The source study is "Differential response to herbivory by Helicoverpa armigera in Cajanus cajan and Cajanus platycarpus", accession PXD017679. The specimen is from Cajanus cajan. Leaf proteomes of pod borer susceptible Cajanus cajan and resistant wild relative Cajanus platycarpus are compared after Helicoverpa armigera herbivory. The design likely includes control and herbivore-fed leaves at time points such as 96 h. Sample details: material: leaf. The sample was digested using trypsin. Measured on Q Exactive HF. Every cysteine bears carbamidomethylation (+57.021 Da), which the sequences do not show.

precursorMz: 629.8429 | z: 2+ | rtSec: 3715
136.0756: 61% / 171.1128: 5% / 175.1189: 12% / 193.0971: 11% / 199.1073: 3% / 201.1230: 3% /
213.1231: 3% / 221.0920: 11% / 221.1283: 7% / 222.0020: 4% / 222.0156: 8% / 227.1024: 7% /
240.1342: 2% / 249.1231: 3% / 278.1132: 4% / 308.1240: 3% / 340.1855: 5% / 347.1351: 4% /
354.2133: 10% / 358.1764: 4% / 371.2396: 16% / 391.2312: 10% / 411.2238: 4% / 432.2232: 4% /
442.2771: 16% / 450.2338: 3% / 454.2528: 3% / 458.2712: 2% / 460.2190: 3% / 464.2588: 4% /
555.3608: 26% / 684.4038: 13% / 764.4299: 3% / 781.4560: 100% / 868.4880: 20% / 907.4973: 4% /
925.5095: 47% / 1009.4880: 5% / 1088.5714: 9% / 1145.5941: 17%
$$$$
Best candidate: LGYGSPELAPVR
Match confidence: very strong, 99%
Calculated monoisotopic mass: 1257.6717 Da
Intensity explained: 88%
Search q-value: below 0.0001
Protein: Gibberellin receptor GID1L3 (KK1_038974, A0A151RB44)
Residues: 178-189
Residues the ladder does not order: P10-V11
Fragment assignments: 136.08 (immonium Y), 171.11 (b2), 175.12 (y1), 193.10 (internal GY-28), 199.11 (internal PE-28), 221.09 (internal GY), 227.10 (internal PE), 278.11 (internal GYG), 308.12 (internal YGS), 340.19 (internal PEL), 354.21 (y3-17), 371.24 (y3), 391.23 (y7(2+)), 411.22 (internal PELA), 442.28 (y4), 454.25 (y9-18(2+)), 460.22 (b5-18), 555.36 (y5), 684.40 (y6), 764.43 (y7-17), 781.46 (y7), 868.49 (y8), 907.50 (y9-18), 925.51 (y9), 1088.57 (y10), 1145.59 (y11)